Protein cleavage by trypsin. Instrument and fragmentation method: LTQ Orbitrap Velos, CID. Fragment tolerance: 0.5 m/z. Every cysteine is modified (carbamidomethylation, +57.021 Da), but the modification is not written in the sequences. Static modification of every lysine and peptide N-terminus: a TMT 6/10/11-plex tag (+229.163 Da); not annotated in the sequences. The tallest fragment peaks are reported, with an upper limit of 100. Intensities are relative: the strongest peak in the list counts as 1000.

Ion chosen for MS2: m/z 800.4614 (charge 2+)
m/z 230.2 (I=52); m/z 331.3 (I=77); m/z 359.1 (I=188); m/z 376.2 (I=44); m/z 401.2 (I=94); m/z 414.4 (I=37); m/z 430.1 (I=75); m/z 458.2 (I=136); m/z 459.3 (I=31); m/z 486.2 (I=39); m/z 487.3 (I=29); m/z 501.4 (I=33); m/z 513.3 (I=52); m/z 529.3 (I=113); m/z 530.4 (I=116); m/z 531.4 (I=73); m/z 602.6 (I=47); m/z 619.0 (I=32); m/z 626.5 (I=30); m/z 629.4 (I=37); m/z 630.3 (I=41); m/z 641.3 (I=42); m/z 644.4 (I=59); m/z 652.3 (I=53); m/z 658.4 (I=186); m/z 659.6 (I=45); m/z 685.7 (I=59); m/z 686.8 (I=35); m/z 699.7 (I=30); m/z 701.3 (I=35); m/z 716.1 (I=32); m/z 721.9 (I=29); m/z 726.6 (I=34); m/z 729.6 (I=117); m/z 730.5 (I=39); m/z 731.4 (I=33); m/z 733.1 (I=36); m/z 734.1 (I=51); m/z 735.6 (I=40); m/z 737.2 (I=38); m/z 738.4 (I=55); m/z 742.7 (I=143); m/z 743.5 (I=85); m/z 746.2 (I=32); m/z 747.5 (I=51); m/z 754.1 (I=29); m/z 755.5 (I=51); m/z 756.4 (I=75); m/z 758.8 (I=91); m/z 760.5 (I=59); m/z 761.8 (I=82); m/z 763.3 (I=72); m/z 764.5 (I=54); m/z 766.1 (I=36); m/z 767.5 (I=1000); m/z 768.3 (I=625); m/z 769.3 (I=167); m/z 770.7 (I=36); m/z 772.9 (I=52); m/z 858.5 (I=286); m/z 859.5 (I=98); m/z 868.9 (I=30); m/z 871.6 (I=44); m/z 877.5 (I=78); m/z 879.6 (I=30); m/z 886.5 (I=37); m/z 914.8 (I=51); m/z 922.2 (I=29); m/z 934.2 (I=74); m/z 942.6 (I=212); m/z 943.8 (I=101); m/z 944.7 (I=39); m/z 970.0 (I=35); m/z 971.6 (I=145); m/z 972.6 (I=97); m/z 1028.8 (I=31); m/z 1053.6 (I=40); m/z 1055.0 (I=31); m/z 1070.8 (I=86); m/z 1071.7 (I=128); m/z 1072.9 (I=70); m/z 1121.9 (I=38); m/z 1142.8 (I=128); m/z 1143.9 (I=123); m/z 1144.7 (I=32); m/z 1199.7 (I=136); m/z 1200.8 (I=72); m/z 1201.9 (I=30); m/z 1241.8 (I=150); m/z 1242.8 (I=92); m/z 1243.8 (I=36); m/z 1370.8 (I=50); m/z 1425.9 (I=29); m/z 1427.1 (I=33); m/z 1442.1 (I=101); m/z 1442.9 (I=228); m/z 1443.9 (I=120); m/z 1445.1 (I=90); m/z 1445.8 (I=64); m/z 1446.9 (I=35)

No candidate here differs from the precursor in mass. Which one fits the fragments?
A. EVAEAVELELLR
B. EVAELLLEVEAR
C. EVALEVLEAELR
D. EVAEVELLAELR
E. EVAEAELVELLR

The answer is EVAEAELVELLR, option E. Compare the matched b and y ions: 16 for A, 10 for B, 8 for C, 10 for D and 19 for E.

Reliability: confident
Peak labels: 401.2 y3; 530.4 y4; 629.4 y5; 742.7 y6; 871.6 y7; 942.6 y8; 1071.7 y9; 1142.8 y10; 1241.8 y11; 359.1 b1; 458.2 b2; 529.3 b3; 658.4 b4; 729.6 b5; 858.5 b6; 971.6 b7; 1199.7 b9; 1425.9 b11; 331.3 a1; 501.4 a3; 459.3 b2 isotope; 659.6 b4 isotope; 730.5 b5 isotope; 859.5 b6 isotope; 943.8 y8 isotope; 972.6 b7 isotope; 1072.9 y9 isotope; 1200.8 b9 isotope; 1242.8 y11 isotope